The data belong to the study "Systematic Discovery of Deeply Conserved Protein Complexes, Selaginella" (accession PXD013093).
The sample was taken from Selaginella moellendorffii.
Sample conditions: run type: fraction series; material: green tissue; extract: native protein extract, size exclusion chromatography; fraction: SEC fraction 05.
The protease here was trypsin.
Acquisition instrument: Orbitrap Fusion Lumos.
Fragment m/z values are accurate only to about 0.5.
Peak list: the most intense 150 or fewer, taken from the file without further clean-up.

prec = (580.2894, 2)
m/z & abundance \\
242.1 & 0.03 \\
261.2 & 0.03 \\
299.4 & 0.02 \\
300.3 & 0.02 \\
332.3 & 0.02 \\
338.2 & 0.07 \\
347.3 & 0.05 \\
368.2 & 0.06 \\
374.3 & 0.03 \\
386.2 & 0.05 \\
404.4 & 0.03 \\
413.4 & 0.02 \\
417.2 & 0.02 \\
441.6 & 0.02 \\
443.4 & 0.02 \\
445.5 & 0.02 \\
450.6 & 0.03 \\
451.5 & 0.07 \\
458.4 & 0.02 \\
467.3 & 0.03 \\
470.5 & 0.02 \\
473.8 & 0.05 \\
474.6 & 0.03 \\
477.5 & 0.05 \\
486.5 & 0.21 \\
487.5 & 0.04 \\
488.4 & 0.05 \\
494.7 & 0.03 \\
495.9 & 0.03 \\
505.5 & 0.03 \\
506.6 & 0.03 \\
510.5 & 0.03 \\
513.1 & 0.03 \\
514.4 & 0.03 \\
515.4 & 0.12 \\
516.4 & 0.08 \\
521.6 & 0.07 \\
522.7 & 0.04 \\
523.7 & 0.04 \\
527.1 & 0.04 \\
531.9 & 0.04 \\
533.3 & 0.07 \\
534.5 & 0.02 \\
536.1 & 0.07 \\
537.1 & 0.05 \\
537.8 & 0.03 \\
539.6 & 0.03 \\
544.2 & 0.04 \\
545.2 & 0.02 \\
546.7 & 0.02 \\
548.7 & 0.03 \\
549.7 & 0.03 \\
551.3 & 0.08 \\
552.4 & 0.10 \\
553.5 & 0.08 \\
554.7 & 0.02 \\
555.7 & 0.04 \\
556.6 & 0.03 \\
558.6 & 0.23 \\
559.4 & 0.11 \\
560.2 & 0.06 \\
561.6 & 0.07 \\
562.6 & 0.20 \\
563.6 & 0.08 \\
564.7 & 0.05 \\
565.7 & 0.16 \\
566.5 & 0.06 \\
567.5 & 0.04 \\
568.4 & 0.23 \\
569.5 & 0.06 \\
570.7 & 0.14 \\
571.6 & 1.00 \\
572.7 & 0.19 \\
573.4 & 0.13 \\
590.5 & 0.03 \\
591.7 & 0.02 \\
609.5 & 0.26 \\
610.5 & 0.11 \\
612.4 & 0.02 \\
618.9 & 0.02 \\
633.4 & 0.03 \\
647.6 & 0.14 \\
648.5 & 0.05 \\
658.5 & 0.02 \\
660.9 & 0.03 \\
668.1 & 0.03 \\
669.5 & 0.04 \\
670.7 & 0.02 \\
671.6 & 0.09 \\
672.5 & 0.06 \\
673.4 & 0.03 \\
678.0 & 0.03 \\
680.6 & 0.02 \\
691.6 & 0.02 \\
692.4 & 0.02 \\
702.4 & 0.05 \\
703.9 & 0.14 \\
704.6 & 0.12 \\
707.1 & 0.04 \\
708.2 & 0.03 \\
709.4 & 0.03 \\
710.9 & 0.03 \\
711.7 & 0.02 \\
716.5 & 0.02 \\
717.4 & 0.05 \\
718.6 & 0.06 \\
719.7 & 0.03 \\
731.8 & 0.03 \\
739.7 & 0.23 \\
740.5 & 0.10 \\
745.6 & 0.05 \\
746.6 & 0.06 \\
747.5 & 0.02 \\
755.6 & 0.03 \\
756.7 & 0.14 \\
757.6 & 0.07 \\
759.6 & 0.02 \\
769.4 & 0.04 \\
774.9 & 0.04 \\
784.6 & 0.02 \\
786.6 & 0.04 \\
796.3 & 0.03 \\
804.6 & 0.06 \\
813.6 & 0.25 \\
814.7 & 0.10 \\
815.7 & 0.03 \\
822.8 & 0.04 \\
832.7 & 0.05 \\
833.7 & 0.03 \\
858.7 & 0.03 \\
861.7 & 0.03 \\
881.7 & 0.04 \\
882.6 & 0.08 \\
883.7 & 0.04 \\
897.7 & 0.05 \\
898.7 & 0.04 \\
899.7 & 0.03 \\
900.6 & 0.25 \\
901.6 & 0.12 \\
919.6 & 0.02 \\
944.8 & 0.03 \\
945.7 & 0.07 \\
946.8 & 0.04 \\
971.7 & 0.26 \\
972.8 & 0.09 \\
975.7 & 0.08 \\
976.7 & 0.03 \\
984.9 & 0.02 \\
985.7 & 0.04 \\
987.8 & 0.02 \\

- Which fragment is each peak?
  338.2: y2; 451.5: y3; 552.4: y4; 609.5: y5; 756.7: y6; 813.6: y7; 900.6: y8; 971.7: y9; 486.5: y9^2; 347.3: b4; 404.4: b5; 551.3: b6; 882.6: y8-H2O; 804.6: b9-H2O; 571.6: precursor-H2O^2; 610.5: y5 M+1; 757.6: y6 M+1; 814.7: y7 M+1; 883.7: y8-H2O M+1; 901.6: y8 M+1; 972.8: y9 M+1

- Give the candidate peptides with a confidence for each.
  STASGFGTLYR - 99%

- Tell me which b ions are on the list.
  b4, b5 and b6.

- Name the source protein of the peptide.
  MC family transporter (SELMODRAFT_270420, D8QZ08), residues 94 to 104; it is shared, with other genes numbering 1.

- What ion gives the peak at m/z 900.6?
  The annotation at m/z 900.6 is y8, which stands for the last 8 residues (SGFGTLYR), charge 1+.